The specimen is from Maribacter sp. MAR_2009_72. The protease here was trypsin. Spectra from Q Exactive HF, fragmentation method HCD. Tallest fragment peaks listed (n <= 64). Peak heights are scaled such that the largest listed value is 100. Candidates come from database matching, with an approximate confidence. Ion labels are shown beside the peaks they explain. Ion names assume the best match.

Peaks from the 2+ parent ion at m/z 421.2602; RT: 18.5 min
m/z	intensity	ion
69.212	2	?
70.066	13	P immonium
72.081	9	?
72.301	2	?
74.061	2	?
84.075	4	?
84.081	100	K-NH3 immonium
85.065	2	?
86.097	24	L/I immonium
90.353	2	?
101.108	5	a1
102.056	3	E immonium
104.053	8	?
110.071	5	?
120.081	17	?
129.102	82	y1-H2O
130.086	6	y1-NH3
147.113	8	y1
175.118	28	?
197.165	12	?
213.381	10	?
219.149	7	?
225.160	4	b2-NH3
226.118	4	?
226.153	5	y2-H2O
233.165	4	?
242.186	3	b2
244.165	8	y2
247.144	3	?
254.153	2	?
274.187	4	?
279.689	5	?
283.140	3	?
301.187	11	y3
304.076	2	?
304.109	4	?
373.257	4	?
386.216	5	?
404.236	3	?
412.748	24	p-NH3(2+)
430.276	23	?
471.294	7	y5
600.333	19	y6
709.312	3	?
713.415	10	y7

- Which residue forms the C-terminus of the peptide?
  Lysine, K.

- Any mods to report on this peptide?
  No modification to report.

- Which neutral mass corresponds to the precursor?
  A neutral mass of 840.506 Da follows from (m/z − 1.00728) × 2.

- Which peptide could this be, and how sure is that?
  KIEGIGPK (99%)

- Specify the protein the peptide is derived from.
  Large ribosomal subunit protein bL21 (rplU, A0ABY0UZA4, Maribacter dokdonensis), residues 150 to 157 (not unique: other genes encoding it, 2).

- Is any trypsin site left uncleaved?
  1 (after K1).

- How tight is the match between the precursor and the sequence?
  Theoretical m/z = 421.2607, thus error = -1.3 ppm.

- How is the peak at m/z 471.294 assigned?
  Ion y5 is the peak at m/z 471.294: the last 5 residues (GIGPK), charge 1+.